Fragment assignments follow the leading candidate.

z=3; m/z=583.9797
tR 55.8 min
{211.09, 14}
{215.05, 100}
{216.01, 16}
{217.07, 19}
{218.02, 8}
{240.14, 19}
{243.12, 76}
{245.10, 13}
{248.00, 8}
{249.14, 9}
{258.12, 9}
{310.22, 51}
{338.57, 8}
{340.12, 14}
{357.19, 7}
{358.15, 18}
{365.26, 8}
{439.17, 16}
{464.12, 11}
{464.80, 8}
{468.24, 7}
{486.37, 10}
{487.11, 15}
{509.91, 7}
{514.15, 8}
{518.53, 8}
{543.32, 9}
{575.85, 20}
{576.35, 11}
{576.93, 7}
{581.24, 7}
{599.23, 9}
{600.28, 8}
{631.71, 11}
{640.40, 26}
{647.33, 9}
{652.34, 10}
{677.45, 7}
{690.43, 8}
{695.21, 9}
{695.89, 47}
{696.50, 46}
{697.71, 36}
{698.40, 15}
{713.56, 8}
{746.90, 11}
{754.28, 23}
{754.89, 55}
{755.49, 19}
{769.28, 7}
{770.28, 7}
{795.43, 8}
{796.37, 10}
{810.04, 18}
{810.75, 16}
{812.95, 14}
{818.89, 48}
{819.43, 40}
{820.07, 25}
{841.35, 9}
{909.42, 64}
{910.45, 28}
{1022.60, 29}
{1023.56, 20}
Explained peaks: 310.22 (y2+ +YK), 439.17 (y3+ +E), 696.50 (y6+ +GSI), 795.43 (y7+ +V), 909.42 (y8+ +N), 1022.60 (y9+ +I), 575.85 (y10++ +K), 640.40 (y11++ +E), 754.89 (y13++ +LD), 818.89 (y14++ +E), 243.12 (b2+ +IE), 841.35 (b7+), 215.05 (a2+), 910.45 (y8+ M+1), 1023.56 (y9+ M+1)
Putative peptide: IELDEKINVGSIEYK [secure, 99%]
Calculated mass: 1748.9196 Da | Mass error: -1.3 ppm | Explained intensity: 48% | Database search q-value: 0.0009 | Observed mass: 1748.917 Da | Stretches of unproven order: L3-D4, G10-I12, Y14-K15

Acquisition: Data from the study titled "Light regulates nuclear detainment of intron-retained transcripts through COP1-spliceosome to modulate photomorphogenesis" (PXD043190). Derived from Arabidopsis thaliana. Sample details: genotype: DCS5 overexpression (YFP tag); treatment: immunoprecipitation bait DCS5 (YFP tag). Proteins were cut into peptides with trypsin. MS/MS on Orbitrap Fusion, fragmentation by HCD. Low-resolution MS/MS; allow 0.5 m/z on fragment masses.